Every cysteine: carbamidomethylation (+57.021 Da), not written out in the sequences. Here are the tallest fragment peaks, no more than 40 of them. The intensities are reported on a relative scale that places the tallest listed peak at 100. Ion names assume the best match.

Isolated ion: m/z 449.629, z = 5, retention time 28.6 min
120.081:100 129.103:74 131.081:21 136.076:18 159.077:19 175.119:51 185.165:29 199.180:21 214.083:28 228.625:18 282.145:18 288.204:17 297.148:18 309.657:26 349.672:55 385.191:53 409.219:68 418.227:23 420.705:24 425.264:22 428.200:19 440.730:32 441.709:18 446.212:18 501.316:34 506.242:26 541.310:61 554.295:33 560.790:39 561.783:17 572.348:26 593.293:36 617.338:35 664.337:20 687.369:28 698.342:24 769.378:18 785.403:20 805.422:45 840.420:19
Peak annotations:
120.081 imm(F)
175.119 y1
349.672 b6(2+)
385.191 b7(2+)
409.219 y3
420.705 b8(2+)
561.783 prec(4+)
698.342 b6
769.378 b7
805.422 y7
840.420 b8
Likeliest peptide: RHEGFAAALGDGKEPEGIFSR - 0.90
Monoisotopic mass: 2243.1083 Da
Bond coverage: 6 of 20
Observed mass: 2243.109 Da

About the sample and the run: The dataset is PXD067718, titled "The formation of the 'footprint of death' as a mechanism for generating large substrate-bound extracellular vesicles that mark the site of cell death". Sample source (organism): Homo sapiens. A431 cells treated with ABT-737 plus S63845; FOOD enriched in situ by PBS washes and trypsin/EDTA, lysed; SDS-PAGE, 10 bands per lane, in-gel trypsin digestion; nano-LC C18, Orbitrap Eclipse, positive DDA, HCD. Protease for the digest: trypsin. Precursors were fragmented using HCD; instrument: Orbitrap Eclipse.